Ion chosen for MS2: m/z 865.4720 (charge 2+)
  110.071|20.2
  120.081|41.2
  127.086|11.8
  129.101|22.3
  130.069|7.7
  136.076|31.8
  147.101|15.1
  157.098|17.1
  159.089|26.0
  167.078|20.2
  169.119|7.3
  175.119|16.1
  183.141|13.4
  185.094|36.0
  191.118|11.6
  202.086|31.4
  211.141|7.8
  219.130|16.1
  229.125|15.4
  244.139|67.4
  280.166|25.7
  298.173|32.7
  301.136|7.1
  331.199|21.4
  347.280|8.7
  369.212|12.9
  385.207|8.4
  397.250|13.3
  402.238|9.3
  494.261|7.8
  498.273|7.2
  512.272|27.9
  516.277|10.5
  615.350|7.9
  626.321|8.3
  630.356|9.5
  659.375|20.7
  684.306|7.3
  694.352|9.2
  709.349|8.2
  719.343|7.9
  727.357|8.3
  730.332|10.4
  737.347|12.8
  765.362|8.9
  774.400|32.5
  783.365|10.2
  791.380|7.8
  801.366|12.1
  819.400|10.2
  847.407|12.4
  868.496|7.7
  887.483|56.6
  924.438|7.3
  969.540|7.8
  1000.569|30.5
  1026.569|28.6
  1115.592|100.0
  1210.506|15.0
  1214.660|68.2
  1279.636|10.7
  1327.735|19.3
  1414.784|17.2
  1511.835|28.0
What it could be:
1. FAPSLVDIIDTNISPK: confident, 99%
Molecular formula: C79H128N18O25
Precursor mass error: -0.2 ppm
Matched intensity: 44%
Backbone bonds with an ion: 10 of 15
Neutral mass: 1728.929 Da
Residues whose order the peaks leave open: F1-A2, T11-I13, S14-K16
Assignments: 331.199 (y3), 659.375 (y6), 774.400 (y7), 887.483 (y8), 1000.569 (y9), 1115.592 (y10), 1214.660 (y11), 1327.735 (y12), 1414.784 (y13), 1511.835 (y14), 516.277 (b5), 615.350 (b6), 129.101 (y1-H2O), 498.273 (b5-H2O), 191.118 (a2), 369.212 (APSL internal), 512.272 (PSLVD internal), 120.081 (immonium F)

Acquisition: Digestion: trypsin.